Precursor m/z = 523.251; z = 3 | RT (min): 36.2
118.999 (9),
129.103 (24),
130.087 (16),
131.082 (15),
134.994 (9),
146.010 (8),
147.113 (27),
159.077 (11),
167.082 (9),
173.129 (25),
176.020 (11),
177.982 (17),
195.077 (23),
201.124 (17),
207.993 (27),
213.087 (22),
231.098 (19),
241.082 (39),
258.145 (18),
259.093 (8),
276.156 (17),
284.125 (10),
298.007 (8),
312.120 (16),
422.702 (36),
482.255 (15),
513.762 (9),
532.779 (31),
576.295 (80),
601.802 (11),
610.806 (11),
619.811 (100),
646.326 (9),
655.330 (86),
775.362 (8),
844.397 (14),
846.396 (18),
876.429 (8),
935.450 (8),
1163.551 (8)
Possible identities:
- EEASSTGRNFNVEK (99%)
Mods: none | Elemental formula: C64H102N20O26 | Calculated mass: 1566.7274 Da | Explained intensity: 63% | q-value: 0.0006
Fragment matches:
  129.103 y1-H2O
  130.087 y1-NH3
  131.082 AS-CO internal
  147.113 y1
  159.077 AS internal
  231.098 a2
  241.082 b2-H2O
  258.145 y2-H2O
  259.093 b2
  276.156 y2
  312.120 b3-H2O
  482.255 y8^2
  532.779 y9^2
  576.295 y10^2
  610.806 y11-H2O^2
  619.811 y11^2
  646.326 y12-H2O^2
  655.330 y12^2

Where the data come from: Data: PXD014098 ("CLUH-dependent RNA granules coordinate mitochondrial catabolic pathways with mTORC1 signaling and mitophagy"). Sample origin: Mus musculus. Sample details: material: primary hepatocytes; genotype: liver-specific Cluh knockout. Proteolysis: trypsin. Instrument: Q Exactive, HCD.